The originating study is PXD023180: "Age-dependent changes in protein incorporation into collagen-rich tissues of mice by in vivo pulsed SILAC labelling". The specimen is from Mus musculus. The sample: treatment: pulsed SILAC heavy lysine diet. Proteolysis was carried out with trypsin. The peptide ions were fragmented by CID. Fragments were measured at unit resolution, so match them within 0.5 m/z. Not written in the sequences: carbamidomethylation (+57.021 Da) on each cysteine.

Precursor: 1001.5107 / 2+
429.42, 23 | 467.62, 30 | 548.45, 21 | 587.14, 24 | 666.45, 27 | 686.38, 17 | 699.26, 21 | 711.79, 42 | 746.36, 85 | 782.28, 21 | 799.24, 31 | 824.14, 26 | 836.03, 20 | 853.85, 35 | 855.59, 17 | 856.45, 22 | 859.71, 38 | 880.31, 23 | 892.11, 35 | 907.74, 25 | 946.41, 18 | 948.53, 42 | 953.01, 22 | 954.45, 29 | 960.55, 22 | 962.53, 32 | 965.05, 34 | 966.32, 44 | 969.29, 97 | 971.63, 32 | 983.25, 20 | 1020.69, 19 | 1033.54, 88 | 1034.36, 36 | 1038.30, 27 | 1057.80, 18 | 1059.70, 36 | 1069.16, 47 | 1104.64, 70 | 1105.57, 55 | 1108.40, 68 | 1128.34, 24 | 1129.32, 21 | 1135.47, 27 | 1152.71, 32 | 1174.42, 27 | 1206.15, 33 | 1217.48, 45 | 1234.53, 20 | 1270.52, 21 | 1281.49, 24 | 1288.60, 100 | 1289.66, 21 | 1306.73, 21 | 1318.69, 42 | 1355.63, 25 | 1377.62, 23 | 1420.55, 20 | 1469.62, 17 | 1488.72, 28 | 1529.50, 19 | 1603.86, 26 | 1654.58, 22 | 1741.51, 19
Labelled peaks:
- 429.42: y3
- 686.38: a7
- 746.36: y6
- 859.71: y7 or y16^2
- 880.31: b9-H2O
- 946.41: y8
- 969.29: b10
- 1033.54: y9
- 1034.36: y9 isotope
- 1104.64: y10
- 1105.57: y10 isotope
- 1217.48: y11
- 1288.60: y12
- 1289.66: y12 isotope
- 1488.72: y14
Match: VPSTEAEALASSLM(+15.99)GLFEK(+6.02)
Reliability: 0.98
PTMs: oxidation on M14 and a heavy SILAC label on K19
Molecular formula: C81[13C]6H142N20O31S
Explained intensity: 36%
Bonds covered: 8 of 18
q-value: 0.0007
Protein match: Rab GDP dissociation inhibitor beta (Gdi2, Q61598)
Order not fixed by the main ion series: V1-E5, A6-E7, S12-L13, M14-L16, F17-K19